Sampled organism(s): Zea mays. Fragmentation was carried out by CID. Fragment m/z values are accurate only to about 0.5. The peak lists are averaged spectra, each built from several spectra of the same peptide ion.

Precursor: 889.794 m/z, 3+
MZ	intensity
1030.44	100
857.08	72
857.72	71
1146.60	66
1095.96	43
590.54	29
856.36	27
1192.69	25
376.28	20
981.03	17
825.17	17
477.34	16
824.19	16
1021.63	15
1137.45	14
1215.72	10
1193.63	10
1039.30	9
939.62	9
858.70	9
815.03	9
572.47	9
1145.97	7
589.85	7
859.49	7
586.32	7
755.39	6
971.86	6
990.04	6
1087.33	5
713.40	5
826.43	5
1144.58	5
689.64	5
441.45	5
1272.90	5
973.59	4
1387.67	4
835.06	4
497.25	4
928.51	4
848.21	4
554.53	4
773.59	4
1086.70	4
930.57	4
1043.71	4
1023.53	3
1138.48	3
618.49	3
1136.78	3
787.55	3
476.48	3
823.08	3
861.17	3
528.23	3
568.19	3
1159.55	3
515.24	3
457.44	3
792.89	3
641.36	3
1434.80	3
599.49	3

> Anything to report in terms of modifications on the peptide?
Yes (a TMT 6/10/11-plex tag on the N-terminus, carbamidomethylation on C16 and a TMT 6/10/11-plex tag on K22).

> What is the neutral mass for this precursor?
M = (m/z − 1.00728) × 3 = 2666.360 Da.

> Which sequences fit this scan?
(+229.16)-QVANATNDTAGDGTTC(+57.02)ATVLTK(+229.16)
Confidence in the match: 99%

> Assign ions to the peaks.
y1 at 376.28 | b2 at 457.44 | y2 at 477.34 | b3 at 528.23 | y3-18 at 572.47 | y3 at 590.54 | b5 at 713.40 | b15-18^2 at 815.03 | b15^2 at 824.19 | b7 at 928.51 | b17-18^2 at 930.57 | b17^2 at 939.62 | b18-18^2 at 981.03 | b18^2 at 990.04 | y7 at 1021.63 | b19-18^2 at 1030.44 | b19^2 at 1039.30 | b8 at 1043.71 | b20^2 at 1095.96 | b21-18^2 at 1137.45 | b9 at 1144.58 | b21^2 at 1146.60 | b10 at 1215.72 | b12 at 1387.67 | y12-18 at 1434.80